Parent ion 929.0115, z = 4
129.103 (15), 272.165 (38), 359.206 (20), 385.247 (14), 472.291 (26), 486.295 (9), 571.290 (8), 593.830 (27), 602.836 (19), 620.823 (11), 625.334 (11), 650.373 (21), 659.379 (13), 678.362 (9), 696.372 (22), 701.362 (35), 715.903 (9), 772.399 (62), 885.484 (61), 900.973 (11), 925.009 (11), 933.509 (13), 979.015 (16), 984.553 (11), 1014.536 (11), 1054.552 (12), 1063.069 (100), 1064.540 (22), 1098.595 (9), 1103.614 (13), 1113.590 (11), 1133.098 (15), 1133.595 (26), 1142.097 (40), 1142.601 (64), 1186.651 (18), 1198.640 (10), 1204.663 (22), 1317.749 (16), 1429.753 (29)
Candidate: TGIITFKGN(deam)GLTLLGTPAGVGDKAPSFNVLANDLSPR, 95%
Modified residues: deamidation on N9; Molecular formula: C166H270N44O52; Calculated monoisotopic mass: 3711.9836 Da; Share of listed intensity explained: 87%; Bonds covered: 21 of 36; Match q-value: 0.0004; Source protein: Thiol peroxidase (tpX, Q72CQ5); Location: 6-42; Neutral mass: 3712.017 Da; Residues whose order the peaks leave open: T1-I3, F6-N9, G10-L11, G19-V20, G21-A24, P25-F27, N32-D33, S35-R37
Interpreted peaks: b3 272.165; y3 359.206; b4 385.247; y4 472.291; b5 486.295; b12-H2O 2+ 593.830; b12 2+ 602.836; b13-H2O 2+ 650.373; b13 2+ 659.379; y6 701.362; y7 772.399; y8 885.484; y17 2+ 900.973; b9 933.509; y19 2+ 979.015; y9 984.553; y20 2+ 1014.536; y21-NH3 2+ 1054.552; y21 2+ 1063.069; y10 1098.595; b11 1103.614; y22 2+ 1113.590; y23-H2O 2+ 1133.098; y23-H2O 2+ M+1 1133.595; y23 2+ 1142.097; y23 2+ M+1 1142.601; b12-H2O 1186.651; y24 2+ 1198.640; b12 1204.663; b13 1317.749; y13 1429.753

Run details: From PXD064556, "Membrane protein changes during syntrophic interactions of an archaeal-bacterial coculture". The study's record names Nitratidesulfovibrio vulgaris str. Hildenborough and Methanococcus maripaludis S2. Experimental condition: material: whole cells; medium: CCMA medium, anaerobic, 37 °C; time: stationary phase. Digestion protease: trypsin. Acquired on Orbitrap Exploris 480 with HCD.